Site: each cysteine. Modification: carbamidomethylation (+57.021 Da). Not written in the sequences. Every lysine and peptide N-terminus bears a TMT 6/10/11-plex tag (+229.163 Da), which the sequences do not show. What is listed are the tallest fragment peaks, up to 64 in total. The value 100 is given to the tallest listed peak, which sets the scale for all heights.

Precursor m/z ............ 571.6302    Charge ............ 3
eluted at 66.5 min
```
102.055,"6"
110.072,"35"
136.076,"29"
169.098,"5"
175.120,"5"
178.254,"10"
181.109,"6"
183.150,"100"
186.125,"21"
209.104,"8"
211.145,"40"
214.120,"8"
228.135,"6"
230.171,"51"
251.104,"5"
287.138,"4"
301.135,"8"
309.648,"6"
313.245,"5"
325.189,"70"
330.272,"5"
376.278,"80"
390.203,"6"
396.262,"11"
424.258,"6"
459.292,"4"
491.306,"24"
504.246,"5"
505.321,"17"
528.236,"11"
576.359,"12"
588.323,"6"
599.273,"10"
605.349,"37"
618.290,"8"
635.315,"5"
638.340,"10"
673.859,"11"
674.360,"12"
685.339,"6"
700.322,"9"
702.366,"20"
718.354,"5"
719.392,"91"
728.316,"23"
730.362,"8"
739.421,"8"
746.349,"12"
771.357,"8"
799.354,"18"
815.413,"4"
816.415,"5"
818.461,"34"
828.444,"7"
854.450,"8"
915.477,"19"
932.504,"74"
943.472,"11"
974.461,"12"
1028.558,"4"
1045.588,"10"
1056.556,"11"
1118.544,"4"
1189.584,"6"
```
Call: CNNQLDYAEK
Estimated confidence: 99%
Runners-up: n/a
Mods: only the fixed ones | Molecular formula: C67[13C]8H119N17[15N]2O24S | Theoretical neutral mass: 1711.8605 Da | Mass error: +4.8 ppm | Explained intensity: 23% | Backbone bonds with an ion: 9 of 9 | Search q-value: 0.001 | Observed mass: 1711.869 Da | Order not fixed by the main ion series: none
Peak assignments: immonium E = 102.055, immonium Y = 136.076, intact tag = 230.171, y1 = 376.278, b1 = 390.203, b2 = 504.246, y2 = 505.321, y3 = 576.359, b3 = 618.290, a4 = 718.354, y4 = 739.421, b4 = 746.349, y5 = 854.450, b6 = 974.461

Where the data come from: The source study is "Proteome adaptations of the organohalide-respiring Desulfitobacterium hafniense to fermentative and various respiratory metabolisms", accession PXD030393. Species of origin: Desulfitobacterium hafniense DCB-2. Experimental condition: strain: DCB-2; material: cells; extract: OFF-Gel peptide fraction; fraction: 02. Peptides were produced with trypsin as the protease. The instrument was Orbitrap Fusion Lumos, and the fragmentation method was HCD.